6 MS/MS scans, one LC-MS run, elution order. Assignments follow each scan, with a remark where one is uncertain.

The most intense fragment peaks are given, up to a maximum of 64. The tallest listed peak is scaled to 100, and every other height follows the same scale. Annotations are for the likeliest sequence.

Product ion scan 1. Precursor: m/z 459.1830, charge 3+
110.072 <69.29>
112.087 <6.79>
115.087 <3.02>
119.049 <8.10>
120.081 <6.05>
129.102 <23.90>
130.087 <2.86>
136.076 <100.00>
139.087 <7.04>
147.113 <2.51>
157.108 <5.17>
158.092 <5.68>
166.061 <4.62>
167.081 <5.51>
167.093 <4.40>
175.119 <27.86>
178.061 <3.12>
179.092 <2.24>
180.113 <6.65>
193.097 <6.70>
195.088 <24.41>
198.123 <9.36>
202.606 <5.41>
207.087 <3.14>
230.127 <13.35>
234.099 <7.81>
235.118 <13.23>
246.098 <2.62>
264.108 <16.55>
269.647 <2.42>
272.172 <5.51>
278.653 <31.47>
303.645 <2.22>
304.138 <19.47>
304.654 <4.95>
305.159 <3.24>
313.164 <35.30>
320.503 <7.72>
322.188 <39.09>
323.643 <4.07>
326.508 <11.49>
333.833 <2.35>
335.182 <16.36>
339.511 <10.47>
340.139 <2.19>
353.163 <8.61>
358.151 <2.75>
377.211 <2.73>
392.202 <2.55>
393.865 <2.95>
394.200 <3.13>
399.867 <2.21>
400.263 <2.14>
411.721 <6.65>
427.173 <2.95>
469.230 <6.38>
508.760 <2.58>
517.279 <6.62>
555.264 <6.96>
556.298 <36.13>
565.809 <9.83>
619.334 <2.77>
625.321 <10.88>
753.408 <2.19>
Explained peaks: y1 (175.12) | y2 (322.19) | y3++ (230.13) | y4 (556.30) | y4++ (278.65) | b3 (358.15) | y1-H2O (157.11) | y1-NH3 (158.09) | y2-NH3 (305.16) | y5-H3PO4 (625.32) | y5-H3PO4++ (313.16) | y6-H3PO4 (753.41) | y6-H3PO4++ (377.21) | b3-H2O (340.14) | b4-H3PO4 (427.17) | b5-H3PO4 (555.26) | a2 (193.10) | internal-GH-CO (167.09) | internal-GH (195.09) | internal-PH (235.12) | H immonium (110.07) | R-NH3 immonium (112.09) | F immonium (120.08) | Y immonium (136.08)
Putative peptide: YGHS[Phospho]KS[Phospho]PHFR [strong, 95%]
Theoretical neutral mass: 1374.5272 Da; Share of listed intensity explained: 64%; Order not shown by the fragments: Y1-H3, S4-S6

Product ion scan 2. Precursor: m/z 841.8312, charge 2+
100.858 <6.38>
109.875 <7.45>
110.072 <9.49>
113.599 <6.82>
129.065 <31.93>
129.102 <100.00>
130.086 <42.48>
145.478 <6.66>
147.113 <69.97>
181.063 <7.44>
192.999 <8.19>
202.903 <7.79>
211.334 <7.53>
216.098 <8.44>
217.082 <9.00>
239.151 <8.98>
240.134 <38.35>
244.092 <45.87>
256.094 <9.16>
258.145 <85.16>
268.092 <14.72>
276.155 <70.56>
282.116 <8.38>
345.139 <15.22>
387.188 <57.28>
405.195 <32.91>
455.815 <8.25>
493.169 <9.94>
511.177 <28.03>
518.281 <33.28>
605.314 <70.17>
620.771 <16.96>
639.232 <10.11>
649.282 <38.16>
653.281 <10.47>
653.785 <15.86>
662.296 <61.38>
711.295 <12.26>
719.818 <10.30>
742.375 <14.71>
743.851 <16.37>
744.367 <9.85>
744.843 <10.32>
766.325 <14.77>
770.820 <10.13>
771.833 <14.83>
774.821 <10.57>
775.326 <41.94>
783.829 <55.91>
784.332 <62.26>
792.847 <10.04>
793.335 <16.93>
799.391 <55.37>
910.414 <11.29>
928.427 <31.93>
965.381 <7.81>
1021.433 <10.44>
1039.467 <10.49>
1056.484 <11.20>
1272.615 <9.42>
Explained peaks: y1 (147.11) | y2 (276.16) | y3 (405.20) | y4 (518.28) | y5 (605.31) | y6 (742.38) | y7 (799.39) | y8 (928.43) | y9 (1056.48) | b2 (129.07) | b3 (244.09) | b4 (345.14) | y1-H2O (129.10) | y1-NH3 (130.09) | y2-H2O (258.15) | y3-H2O (387.19) | y8-H2O (910.41) | y9-NH3 (1039.47) | y11-H3PO4++ (620.77) | a3 (216.10) | parent-H3PO4++ (792.85) | internal-DT (217.08) | internal-GHS (282.12) | H immonium (110.07)
Putative peptide: AGDTS[Phospho]DQEGHSLEEK [very strong, 99%]
Theoretical neutral mass: 1681.6469 Da; Share of listed intensity explained: 58%; Order not shown by the fragments: A1-G2, S5-D6

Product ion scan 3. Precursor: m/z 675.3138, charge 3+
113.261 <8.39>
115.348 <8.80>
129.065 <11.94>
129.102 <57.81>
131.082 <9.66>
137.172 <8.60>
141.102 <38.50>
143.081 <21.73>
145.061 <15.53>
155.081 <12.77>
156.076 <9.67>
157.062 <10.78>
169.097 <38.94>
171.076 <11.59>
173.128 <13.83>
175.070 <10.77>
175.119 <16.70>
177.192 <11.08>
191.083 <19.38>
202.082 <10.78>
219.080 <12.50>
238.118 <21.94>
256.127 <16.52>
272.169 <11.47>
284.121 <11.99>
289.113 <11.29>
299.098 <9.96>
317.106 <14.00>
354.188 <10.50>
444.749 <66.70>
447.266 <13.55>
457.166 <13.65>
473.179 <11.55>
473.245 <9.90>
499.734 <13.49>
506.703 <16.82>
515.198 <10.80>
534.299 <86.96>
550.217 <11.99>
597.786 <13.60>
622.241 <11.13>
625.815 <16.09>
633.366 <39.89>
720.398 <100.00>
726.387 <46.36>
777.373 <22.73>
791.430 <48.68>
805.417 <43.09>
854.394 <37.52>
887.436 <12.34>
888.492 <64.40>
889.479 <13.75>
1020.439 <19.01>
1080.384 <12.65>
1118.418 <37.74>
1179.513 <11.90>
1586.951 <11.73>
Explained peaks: y4 (447.27) | y5 (534.30) | y6 (633.37) | y7 (720.40) | y8 (791.43) | y9 (888.49) | y9++ (444.75) | b3 (202.08) | b4 (317.11) | y1-H2O (129.10) | y15-H3PO4++ (726.39) | y17-H3PO4++ (805.42) | b4-H2O (299.10) | b6-H2O (457.17) | b12-H2O (1118.42) | a4 (289.11) | internal-PA-CO (141.10) | internal-GS (145.06) | internal-SS-H2O (157.06) | internal-PA (169.10) | internal-SS (175.07) | internal-GTP-H2O (238.12) | internal-GTP (256.13)
Putative peptide: GGSDGTPRGS[Phospho]PSPASVSSGRK [weak, 55%]; or GGSDGTPRGSPS[Phospho]PASVSSGRK [very weak, 30%]
These differ only in where the modification sits.

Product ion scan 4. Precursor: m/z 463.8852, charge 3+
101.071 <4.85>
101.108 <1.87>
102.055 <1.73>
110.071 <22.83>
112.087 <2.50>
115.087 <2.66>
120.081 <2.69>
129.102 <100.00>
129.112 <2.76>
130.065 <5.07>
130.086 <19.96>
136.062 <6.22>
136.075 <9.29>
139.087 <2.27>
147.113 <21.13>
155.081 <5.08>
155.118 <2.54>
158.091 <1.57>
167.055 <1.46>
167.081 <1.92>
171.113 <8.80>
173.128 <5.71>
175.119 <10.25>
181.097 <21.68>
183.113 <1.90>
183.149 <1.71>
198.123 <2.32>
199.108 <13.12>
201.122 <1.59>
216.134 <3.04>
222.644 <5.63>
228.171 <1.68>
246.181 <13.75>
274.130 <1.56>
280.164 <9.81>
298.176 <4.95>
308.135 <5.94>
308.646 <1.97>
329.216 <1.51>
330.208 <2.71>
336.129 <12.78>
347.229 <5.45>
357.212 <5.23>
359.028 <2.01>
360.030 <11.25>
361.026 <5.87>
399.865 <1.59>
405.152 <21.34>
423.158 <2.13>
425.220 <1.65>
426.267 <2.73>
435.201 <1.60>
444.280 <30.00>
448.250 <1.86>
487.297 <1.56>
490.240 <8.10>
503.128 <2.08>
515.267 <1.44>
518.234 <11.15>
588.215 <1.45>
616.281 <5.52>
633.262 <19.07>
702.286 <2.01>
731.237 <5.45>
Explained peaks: y1 (147.11) | y2 (246.18) | y3 (347.23) | y4 (444.28) | y4++ (222.64) | y6++ (330.21) | b3 (336.13) | b4 (503.13) | b6 (731.24) | y1-H2O (129.10) | y1-NH3 (130.09) | y2-H2O (228.17) | y3-H2O (329.22) | y4-H2O (426.27) | b4-H3PO4 (405.15) | b5-H3PO4 (518.23) | b6-H3PO4 (633.26) | a3 (308.14) | internal-PT-CO (171.11) | internal-TV-CO (173.13) | internal-PT-H2O (181.10) | internal-TV-H2O (183.11) | internal-SK-H2O (198.12) | internal-PT (199.11) | internal-TV (201.12) | internal-SK (216.13) | internal-PTV-H2O (280.16) | internal-PTV (298.18) | Q immonium (101.07) | K immonium (101.11) | H immonium (110.07)
Putative peptide: [Gln->pyro-Glu]-QSHS[Phospho]LDSKPTVK [strong, 90%]; or [Gln->pyro-Glu]-QS[Phospho]HSLDSKPTVK [very weak, 10%]
These differ only in where the modification sits.
Theoretical neutral mass: 1388.6337 Da; Share of listed intensity explained: 77%; Order not shown by the fragments: Q1-H3, L5-D6, S7-K8

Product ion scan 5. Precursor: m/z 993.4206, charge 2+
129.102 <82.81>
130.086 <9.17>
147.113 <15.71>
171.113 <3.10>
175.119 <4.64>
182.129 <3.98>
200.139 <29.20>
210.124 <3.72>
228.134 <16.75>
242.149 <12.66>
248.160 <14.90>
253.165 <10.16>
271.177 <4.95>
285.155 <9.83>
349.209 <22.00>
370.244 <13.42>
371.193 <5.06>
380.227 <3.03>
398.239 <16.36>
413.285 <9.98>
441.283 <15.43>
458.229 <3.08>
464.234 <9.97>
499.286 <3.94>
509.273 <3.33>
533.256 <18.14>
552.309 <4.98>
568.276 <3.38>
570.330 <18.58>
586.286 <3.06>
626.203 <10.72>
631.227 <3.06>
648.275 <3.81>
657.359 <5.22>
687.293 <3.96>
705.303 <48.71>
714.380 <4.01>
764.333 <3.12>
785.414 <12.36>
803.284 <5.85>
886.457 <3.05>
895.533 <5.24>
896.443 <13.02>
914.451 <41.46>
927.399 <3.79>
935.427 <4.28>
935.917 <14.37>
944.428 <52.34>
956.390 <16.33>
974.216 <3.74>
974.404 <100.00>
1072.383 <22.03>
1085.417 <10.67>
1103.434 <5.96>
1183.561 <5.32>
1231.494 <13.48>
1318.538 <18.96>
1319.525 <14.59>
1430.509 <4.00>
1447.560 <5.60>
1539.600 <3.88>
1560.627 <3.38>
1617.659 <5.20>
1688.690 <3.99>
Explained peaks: y1 (147.11) | y2 (248.16) | y3 (349.21) | y4 (464.23) | y5 (631.23) | y7 (803.28) | y10 (1072.38) | b2 (200.14) | b3 (271.18) | b5 (441.28) | b6 (570.33) | b7 (657.36) | b8 (714.38) | b9 (785.41) | b10 (914.45) | b13 (1183.56) | y1-H2O (129.10) | y1-NH3 (130.09) | y5-H3PO4 (533.26) | y6-H3PO4 (648.28) | y7-H3PO4 (705.30) | y10-H3PO4 (974.40) | y11-H3PO4 (1103.43) | y13-H3PO4 (1231.49) | y14-H3PO4 (1318.54) | b2-H2O (182.13) | b3-H2O (253.17) | b6-H2O (552.31) | b10-H2O (896.44) | a5 (413.29) | parent-H3PO4++ (944.43) | internal-GL (171.11) | internal-AGL (242.15) | internal-KAGL (370.24) | internal-AGLE (371.19)
Putative peptide: AKAGLESGAEPGDGDS[Phospho]DTTK [very strong, 99%]
Theoretical neutral mass: 1984.8263 Da; Share of listed intensity explained: 78%; Order not shown by the fragments: A1-K2, G4-L5, P11-D13, G14-D15

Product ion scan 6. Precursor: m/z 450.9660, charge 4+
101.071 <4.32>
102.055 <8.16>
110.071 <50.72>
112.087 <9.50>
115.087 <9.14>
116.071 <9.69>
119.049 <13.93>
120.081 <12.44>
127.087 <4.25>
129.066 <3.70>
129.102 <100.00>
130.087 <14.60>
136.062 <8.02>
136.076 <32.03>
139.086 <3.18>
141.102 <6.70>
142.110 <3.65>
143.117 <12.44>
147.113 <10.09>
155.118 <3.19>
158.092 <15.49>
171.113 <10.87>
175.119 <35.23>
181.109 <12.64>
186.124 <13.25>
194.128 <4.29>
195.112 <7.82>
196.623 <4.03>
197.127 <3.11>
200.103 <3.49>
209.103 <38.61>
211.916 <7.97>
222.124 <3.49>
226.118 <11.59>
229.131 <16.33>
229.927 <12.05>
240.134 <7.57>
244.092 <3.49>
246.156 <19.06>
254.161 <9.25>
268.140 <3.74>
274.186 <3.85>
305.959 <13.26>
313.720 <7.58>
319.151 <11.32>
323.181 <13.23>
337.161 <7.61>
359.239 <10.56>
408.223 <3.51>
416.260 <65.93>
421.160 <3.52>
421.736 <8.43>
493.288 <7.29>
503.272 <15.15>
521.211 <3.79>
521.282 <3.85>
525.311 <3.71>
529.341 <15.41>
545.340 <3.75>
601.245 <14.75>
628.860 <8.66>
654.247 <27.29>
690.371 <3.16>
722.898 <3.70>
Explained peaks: y1 (175.12) | y2 (246.16) | y3 (359.24) | y4 (416.26) | y5 (529.34) | b2 (209.10) | b3 (337.16) | b6 (654.25) | y1-NH3 (158.09) | y2-NH3 (229.13) | y10-H3PO4++ (525.31) | b3-H2O (319.15) | b5-H2O (521.21) | a2 (181.11) | internal-LG-CO (143.12) | internal-LG (171.11) | internal-AQ (200.10) | internal-QD (244.09) | internal-PR (254.16) | internal-PRS[Phospho] (421.16) | Q immonium (101.07) | H immonium (110.07) | R-NH3 immonium (112.09)
Putative peptide: HAQDSDPRS[Phospho]PTLGIAR [strong, 90%]; or HAQDSDPRSPT[Phospho]LGIAR [very weak, 5%]
These differ only in where the modification sits.
Theoretical neutral mass: 1799.8316 Da; Share of listed intensity explained: 47%; Order not shown by the fragments: H1-A2, D4-D6, P7-T11

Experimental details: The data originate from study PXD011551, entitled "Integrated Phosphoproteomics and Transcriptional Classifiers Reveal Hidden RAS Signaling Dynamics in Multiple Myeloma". The sample comes from Homo sapiens. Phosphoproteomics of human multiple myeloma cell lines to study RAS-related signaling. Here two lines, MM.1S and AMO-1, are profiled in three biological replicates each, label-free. Cells lysed in guanidine HCl, trypsin digested, desalted on C18, phosphopeptides enriched by Fe3+-IMAC; nanoLC 3.5 h gradient on C18, Q Exactive Plus, data-dependent HCD, label-free. Conditions of this sample: health: multiple myeloma; strain: AMO-1; extract: phosphopeptide enrichment (Fe3+-IMAC). Enzymatic digestion was performed using trypsin. For these measurements the instrument was Q Exactive Plus and fragmentation was done by HCD.